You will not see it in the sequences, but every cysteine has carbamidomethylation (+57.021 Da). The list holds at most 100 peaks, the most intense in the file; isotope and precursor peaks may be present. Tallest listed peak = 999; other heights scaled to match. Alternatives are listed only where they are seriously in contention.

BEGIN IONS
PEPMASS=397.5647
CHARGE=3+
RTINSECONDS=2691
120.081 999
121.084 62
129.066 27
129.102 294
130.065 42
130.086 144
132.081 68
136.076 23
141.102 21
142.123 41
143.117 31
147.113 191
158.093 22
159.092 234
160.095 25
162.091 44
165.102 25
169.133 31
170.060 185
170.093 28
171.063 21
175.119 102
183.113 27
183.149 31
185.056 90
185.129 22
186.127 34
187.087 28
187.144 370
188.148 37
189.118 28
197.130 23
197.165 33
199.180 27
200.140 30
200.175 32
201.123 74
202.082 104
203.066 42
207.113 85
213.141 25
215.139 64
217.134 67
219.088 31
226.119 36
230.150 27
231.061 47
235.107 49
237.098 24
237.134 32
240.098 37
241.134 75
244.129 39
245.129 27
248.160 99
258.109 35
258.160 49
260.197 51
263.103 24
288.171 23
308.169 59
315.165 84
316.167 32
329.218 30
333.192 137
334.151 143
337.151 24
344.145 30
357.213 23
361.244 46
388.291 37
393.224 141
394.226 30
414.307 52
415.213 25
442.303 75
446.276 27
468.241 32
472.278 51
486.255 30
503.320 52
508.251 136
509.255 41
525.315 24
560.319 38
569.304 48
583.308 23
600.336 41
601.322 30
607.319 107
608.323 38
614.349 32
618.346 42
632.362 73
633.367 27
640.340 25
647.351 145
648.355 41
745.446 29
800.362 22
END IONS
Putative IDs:
- KVTLMEQLTK: good
Modified residues: none
Formula: C52H95N13O16S
Precursor mass error: -1.5 ppm
Share of listed intensity explained: 17%
Cleavages seen: 6 of 9
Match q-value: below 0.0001
From protein: Glucose 1,6-bisphosphate synthase (Pgm2l1, Q8CAA7)
Location: 467-476
Order not fixed by the main ion series: K1-T3, E6-Q7
Annotated peaks: y1-H2O (129.102); y1-NH3 (130.086); y1 (147.113); a2 (200.175); b4-NH3²⁺ (213.141); y2-H2O (230.150); y2 (248.160); b3 (329.218); y3 (361.244); a4 (414.307); b4 (442.303); y4-NH3 (472.278); y5-H2O (600.336); y5-NH3 (601.322); y5 (618.346)
Likely co-fragmented peptide: TIDDLEDKLK, charge 3, m/z 397.22; its peaks: b2 (215.139); y2 (260.197); y3 (388.291); y4 (503.320); y5 (632.362); y6 (745.446)

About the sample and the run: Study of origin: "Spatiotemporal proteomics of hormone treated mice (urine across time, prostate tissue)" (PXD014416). Species: Mus musculus. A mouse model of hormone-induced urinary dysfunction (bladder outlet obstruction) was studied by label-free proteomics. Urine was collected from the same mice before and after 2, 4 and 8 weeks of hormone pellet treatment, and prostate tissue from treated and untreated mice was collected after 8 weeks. Experimental condition: material: prostate; treatment: untreated; time: 8 weeks. The proteins underwent trypsin digestion. The mass spectrometer used was Q Exactive, with HCD as the fragmentation method.